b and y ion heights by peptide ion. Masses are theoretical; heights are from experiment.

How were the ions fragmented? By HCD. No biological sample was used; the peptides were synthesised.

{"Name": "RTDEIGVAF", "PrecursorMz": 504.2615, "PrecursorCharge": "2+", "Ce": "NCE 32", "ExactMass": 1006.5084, "mass_to_charge": [166.0863, 237.1234, 258.1561, 308.1585, 336.1918, 336.6692, 373.1830, 386.2034, 393.2133, 421.7220, 502.2256, 615.3097, 672.3311, 771.3995, 842.4366], "intensity": [100, 54, 1, 2, 1, 6, 9, 1, 1, 1, 18, 8, 99, 85, 40], "ion": ["y1", "y2", "b2", "b5^2", "y3", "b6^2", "b3", "b7^2", "y4", "b8^2", "b4", "b5", "b6", "b7", "b8"]}

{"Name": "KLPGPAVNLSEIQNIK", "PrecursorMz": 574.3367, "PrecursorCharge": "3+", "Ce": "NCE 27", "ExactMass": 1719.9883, "mass_to_charge": [147.1128, 242.1863, 247.1603, 251.6528, 260.1969, 282.6788, 308.1949, 332.2130, 339.2391, 372.7162, 374.2398, 389.2345, 396.2605, 416.2322, 445.7766, 472.7742, 489.2926, 493.3133, 502.2984, 529.7957, 553.8138, 564.3504, 610.3559, 615.3824, 663.4188, 674.3852, 691.8856, 731.4066, 740.4119, 744.4250, 777.4617, 787.9487, 796.9540, 831.4570, 890.5458, 944.5411, 977.5778, 1058.5841, 1106.6205, 1157.6525, 1219.7045], "intensity": [7, 21, 2, 1, 4, 4, 5, 4, 1, 1, 13, 14, 3, 6, 17, 5, 7, 1, 25, 1, 4, 20, 1, 45, 21, 1, 1, 11, 31, 54, 54, 1, 1, 100, 12, 15, 3, 11, 7, 1, 1], "ion": ["y1", "b2", "b5^2", "y4^2", "y2", "b6^2", "y5^2", "b7^2", "b3", "y6^2", "y3", "b8^2", "b4", "y7^2", "b9^2", "y8^2", "b10^2", "b5", "y4", "y9^2", "b11^2", "b6", "b12^2", "y5", "b7", "b13^2", "y13^2", "b14^2", "y14^2", "y6", "b8", "b15^2", "y15^2", "y7", "b9", "y8", "b10", "y9", "b11", "y10", "b12"]}

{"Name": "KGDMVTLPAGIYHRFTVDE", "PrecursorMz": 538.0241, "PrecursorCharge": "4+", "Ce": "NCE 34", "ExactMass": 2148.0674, "mass_to_charge": [148.0604, 186.1237, 263.0874, 266.1334, 301.1506, 316.6573, 362.1558, 432.1911, 452.2196, 457.2442, 468.9017, 531.2595, 533.7513, 573.3018, 590.2933, 618.8040, 632.3073, 654.3226, 655.3243, 674.3314, 692.3581, 702.8489, 745.3913, 759.3910, 766.3730, 809.9149, 903.4319, 1066.4952, 1179.5793, 1236.6007, 1307.6378], "intensity": [34, 1, 16, 1, 6, 6, 2, 22, 2, 2, 17, 24, 4, 1, 2, 14, 49, 15, 3, 1, 3, 100, 11, 5, 8, 1, 10, 15, 1, 4, 2], "ion": ["y1", "b2", "y2", "b5^2", "b3", "b6^2", "y3", "b4", "y7^2", "b9^2", "y12^3", "b5", "y8^2", "y15^3", "y9^2", "y10^2", "b6", "y11^2", "y17^3", "y18^3", "b13^2", "y12^2", "b7", "y13^2", "y6", "y14^2", "y7", "y8", "y9", "y10", "y11"]}

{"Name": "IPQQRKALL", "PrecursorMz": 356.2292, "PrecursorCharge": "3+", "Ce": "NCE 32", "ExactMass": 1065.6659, "mass_to_charge": [132.1019, 245.1860, 376.2323, 411.7509, 428.7718, 444.3181, 468.2929, 477.2982, 600.4191, 728.4777, 822.4944, 856.5363], "intensity": [21, 21, 3, 76, 17, 5, 8, 100, 15, 80, 14, 93], "ion": ["y1", "y2", "b6^2", "b7^2", "y7^2", "y4", "b8^2", "y8^2", "y5", "y6", "b7", "y7"]}

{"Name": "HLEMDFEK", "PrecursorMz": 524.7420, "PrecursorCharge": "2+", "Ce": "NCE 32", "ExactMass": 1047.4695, "mass_to_charge": [147.1128, 251.1503, 276.1554, 313.6338, 380.1928, 423.2238, 511.2333, 538.2507, 626.2603, 669.2913, 773.3287, 798.3339, 902.3713, 911.4179], "intensity": [58, 100, 20, 1, 15, 45, 10, 10, 64, 17, 31, 75, 25, 63], "ion": ["y1", "b2", "y2", "b5^2", "b3", "y3", "b4", "y4", "b5", "y5", "b6", "y6", "b7", "y7"]}

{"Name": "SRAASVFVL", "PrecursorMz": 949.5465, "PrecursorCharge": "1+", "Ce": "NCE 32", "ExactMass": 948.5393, "mass_to_charge": [244.1404, 315.1775, 386.2146, 473.2467, 572.3151, 719.3835, 818.4519], "intensity": [58, 33, 16, 35, 48, 65, 100], "ion": ["b2", "b3", "b4", "b5", "b6", "b7", "b8"]}